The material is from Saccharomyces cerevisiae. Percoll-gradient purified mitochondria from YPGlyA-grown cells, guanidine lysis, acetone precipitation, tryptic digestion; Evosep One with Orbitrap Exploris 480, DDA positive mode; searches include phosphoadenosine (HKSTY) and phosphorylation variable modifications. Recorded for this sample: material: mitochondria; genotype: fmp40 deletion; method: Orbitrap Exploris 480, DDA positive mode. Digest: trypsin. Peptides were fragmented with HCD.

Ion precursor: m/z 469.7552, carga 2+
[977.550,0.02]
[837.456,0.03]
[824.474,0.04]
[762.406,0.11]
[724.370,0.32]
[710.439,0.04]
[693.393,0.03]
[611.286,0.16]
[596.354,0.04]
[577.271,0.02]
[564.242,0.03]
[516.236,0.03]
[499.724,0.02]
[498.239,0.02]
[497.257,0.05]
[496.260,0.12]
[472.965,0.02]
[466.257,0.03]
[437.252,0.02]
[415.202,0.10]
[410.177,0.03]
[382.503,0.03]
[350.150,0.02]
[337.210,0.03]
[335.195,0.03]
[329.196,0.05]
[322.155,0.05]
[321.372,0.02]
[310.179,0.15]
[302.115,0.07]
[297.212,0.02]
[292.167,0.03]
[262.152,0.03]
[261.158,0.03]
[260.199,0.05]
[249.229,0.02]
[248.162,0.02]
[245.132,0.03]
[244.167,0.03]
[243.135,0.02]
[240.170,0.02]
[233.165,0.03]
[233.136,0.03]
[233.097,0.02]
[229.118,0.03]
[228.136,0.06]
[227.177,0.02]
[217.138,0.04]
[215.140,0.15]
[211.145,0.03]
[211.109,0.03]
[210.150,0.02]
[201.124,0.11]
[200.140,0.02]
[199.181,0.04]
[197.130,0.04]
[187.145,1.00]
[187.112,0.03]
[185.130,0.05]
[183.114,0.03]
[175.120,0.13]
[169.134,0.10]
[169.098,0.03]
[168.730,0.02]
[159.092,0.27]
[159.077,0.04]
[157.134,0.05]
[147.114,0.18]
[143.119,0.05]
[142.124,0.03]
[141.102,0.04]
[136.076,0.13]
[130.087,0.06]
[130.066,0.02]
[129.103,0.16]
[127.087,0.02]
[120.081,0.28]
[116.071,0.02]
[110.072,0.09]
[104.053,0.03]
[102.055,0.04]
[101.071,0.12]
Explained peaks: 129.103 y1-H2O; 130.087 y1-NH3; 136.076 Y immonium; 147.114 y1; 159.092 W immonium; 187.145 a2; 197.130 b2-H2O; 199.181 int(LI-CO); 201.124 int(ID-CO); 215.140 b2; 227.177 int(LI); 229.118 int(ID); 292.167 y2-H2O; 302.115 int(DW); 310.179 y2; 322.155 int(WY-CO); 350.150 int(WY); 415.202 int(IDW); 496.260 y3; 611.286 y4; 724.370 y5; 837.456 y6
Likeliest peptide: TLIDWYK (confident, 99%)
Chemical formula: C46H67N9O12
Matched intensity: 57%
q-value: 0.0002
Source protein: Homoaconitase, mitochondrial (LYS4, P49367)
Protein's organism: Saccharomyces cerevisiae
Precursor neutral mass: 937.496 Da
Residues the ladder does not order: none